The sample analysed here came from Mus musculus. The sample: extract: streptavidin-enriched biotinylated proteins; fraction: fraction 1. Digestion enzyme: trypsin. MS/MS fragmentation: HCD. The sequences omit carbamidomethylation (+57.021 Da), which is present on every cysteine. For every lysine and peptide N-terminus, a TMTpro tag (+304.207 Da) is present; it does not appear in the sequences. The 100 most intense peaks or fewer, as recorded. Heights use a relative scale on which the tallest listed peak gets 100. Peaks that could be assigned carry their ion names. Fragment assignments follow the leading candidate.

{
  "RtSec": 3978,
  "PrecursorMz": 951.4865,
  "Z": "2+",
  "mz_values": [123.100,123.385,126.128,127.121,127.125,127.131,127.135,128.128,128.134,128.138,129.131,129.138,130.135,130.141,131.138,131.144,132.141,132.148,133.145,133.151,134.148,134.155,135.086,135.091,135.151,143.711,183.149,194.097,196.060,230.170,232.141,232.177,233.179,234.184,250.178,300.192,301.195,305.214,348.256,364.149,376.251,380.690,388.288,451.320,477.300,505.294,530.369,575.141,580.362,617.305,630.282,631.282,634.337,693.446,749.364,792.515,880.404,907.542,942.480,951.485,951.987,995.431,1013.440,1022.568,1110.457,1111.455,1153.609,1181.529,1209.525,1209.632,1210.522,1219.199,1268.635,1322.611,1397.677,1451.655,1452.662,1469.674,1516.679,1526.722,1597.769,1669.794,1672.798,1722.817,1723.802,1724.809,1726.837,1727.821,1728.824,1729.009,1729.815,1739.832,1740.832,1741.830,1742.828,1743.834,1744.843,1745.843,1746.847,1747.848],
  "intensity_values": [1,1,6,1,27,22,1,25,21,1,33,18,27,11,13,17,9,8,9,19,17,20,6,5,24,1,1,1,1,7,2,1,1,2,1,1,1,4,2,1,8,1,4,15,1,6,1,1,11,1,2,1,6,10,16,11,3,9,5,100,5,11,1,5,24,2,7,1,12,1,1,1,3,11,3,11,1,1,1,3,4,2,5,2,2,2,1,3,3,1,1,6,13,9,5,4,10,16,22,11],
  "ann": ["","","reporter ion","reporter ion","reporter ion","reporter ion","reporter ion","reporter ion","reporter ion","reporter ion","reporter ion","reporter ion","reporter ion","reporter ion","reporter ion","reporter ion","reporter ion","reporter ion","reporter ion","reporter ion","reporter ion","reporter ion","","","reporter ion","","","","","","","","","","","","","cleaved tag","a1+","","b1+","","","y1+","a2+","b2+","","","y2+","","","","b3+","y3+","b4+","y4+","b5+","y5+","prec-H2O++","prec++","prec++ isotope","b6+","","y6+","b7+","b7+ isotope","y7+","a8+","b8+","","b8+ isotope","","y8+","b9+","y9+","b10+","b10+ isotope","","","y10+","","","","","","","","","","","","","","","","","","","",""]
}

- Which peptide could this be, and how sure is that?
  1) AEEDMDDVLEK | 0.99

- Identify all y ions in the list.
  y1, y2, y3, y4, y5, y6, y7, y8, y9 and y10.